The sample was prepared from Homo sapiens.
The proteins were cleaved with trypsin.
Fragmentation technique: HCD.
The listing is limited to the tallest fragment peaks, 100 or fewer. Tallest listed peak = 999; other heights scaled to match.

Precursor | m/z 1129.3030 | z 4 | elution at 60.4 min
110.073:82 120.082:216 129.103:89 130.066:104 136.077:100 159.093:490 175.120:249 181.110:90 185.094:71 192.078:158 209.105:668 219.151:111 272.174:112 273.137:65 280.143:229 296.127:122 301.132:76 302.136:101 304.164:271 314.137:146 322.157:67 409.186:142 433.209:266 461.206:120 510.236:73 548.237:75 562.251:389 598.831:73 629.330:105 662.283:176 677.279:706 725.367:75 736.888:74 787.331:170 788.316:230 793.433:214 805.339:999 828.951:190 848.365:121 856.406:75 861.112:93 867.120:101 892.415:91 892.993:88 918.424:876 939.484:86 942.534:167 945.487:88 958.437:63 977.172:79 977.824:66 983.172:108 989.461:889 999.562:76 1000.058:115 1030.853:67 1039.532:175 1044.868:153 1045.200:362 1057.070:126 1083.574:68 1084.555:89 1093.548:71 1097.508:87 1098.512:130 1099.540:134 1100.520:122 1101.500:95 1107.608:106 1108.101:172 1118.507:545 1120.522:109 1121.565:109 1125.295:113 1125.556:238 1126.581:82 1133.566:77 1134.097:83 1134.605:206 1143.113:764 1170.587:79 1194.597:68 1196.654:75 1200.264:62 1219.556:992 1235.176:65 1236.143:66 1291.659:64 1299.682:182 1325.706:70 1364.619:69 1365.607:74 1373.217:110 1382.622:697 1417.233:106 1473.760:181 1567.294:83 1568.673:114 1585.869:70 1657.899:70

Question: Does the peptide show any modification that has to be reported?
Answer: No modification to report.

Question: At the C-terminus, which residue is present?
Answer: Residue: arginine (R).

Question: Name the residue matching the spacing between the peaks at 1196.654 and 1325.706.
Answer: Taking the difference yields 129.052, in agreement with glutamate (E), residue mass 129.043.

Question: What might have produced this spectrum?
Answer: AHAETSKMKVLEFLAKVNDTAPSEFSNWYTEALQDEEER [confident, 99%]

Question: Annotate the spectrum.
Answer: {"805.339": "y6", "1219.556": "y10", "989.461": "y8", "918.424": "y7", "1143.113": "b21 2+", "677.279": "y5", "1382.622": "y11", "209.105": "b2", "1118.507": "y9", "159.093": "immonium W", "562.251": "y4", "1045.200": "b28 3+ iso1", "304.164": "y2", "433.209": "y3", "175.120": "y1", "788.316": "y6-NH3", "280.143": "b3", "120.082": "immonium F", "793.433": "b14 2+", "1134.605": "b21-NH3 2+", "828.951": "b15 2+", "1299.682": "b24 2+", "1473.760": "b27 2+", "662.283": "internal PSEFSN", "787.331": "y6-H2O", "942.534": "b17 2+", "1044.868": "b28 3+", "314.137": "internal PSE", "409.186": "b4", "1057.070": "b19 2+", "296.127": "internal PSE-H2O", "461.206": "internal PSEF", "1000.058": "b18 2+ iso1", "1373.217": "b25 2+", "302.136": "internal AET", "136.077": "immonium Y", "181.110": "a2", "892.993": "b16 2+", "1134.097": "b21-H2O 2+", "110.073": "immonium H", "999.562": "b18 2+", "301.132": "internal NW", "725.367": "b7", "548.237": "internal PSEFS", "856.406": "b8", "1196.654": "b11", "1365.607": "y23 2+", "736.888": "b13 2+", "510.236": "b5", "598.831": "b11 2+", "185.094": "internal PS", "1585.869": "b14", "1325.706": "b12", "1364.619": "y11-H2O", "1083.574": "b10", "273.137": "internal NW-CO"}

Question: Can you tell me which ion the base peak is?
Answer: The signal at m/z 805.339 is annotated y6: the last 6 residues (QDEEER), charge 1+.

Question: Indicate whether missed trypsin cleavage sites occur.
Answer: 3, on the C-terminal side of K7, K9 and K16.

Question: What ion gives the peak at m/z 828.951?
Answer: Peak m/z 828.951 -> b15 2+: the first 15 residues (AHAETSKMKVLEFLA), charge 2+.